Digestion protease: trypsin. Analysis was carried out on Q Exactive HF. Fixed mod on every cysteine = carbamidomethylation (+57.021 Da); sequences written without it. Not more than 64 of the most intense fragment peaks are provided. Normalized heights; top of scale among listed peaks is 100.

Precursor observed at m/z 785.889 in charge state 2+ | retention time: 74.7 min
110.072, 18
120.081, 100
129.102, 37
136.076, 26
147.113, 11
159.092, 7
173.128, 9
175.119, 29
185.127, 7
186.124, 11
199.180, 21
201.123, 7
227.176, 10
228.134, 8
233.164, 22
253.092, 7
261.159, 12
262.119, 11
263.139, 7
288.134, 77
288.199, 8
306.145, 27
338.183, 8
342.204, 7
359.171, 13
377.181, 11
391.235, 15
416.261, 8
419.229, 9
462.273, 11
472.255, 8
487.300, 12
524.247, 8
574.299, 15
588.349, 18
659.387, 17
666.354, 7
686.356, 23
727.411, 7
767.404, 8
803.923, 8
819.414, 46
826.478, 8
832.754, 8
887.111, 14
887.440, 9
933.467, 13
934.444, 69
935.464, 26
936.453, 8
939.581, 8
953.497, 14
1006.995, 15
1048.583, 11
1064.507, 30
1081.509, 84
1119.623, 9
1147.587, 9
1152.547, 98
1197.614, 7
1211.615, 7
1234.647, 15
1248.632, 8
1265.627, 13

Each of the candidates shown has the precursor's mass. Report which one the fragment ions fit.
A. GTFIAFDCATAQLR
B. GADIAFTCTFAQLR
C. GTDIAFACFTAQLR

A, i.e. GTFIAFDCATAQLR. For the b and y ions, the match counts are 13 for A, 4 for B and 5 for C.

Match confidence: very strong, 99%
Fragment assignments: y1 (175.119), y2 (288.199), y3 (416.261), y4 (487.300), y5 (588.349), y6 (659.387), y7 (819.414), y8 (934.444), y9 (1081.509), y10 (1152.547), y11 (1265.627), b3 (306.145), b4 (419.229), b3-H2O (288.134), b5-H2O (472.255), a4 (391.235), internal-IA (185.127), internal-FI-CO (233.164), internal-FI (261.159), imm(F) (120.081)
Looks chimeric with: SLHDALCVLTSTVR/2 at m/z 786.41, with b2 (201.123), b3 (338.183), b5 (524.247), y9 (1048.583), y10 (1119.623), y11 (1234.647)